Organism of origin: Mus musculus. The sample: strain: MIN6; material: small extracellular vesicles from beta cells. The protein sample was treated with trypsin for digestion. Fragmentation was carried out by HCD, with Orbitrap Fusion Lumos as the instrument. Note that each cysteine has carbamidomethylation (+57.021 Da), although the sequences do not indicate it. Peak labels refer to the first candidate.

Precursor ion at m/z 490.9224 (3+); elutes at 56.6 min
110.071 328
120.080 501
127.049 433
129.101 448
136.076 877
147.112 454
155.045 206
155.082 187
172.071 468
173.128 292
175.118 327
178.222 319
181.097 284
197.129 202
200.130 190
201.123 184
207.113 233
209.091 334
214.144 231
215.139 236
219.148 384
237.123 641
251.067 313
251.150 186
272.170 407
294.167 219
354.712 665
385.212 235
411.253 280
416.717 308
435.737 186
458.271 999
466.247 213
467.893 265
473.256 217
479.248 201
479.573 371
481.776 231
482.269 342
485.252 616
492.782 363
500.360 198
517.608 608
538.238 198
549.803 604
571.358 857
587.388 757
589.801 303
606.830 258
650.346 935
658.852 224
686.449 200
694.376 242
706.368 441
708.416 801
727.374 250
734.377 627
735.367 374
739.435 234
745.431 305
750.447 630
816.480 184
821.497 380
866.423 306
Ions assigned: y(1) = 175.12, y(2) = 272.17, y(4) = 458.27, y(5) = 571.36, y(6) = 708.42, y(6)²⁺ = 354.71, y(7) = 821.50, y(7)²⁺ = 411.25, y(8)²⁺ = 492.78, y(9)²⁺ = 549.80, y(10)²⁺ = 606.83, y(11)²⁺ = 650.35, b(2) = 172.07, b(2)-NH3 = 155.05, parent-NH3³⁺ = 485.25, immonium H = 110.07, immonium Y = 136.08
Peptide candidates:
1. GNSNNYLHLSVPR [0.99]
Formula: C63H99N21O20; Monoisotopic mass: 1469.7375 Da; Mass error: +5.3 ppm; Explained intensity: 39%; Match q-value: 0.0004; Taxon: Bos taurus; Precursor neutral mass: 1469.745 Da; Termini: one end was not made by the enzyme; Residues the ladder does not order: G1-N2, S10-V11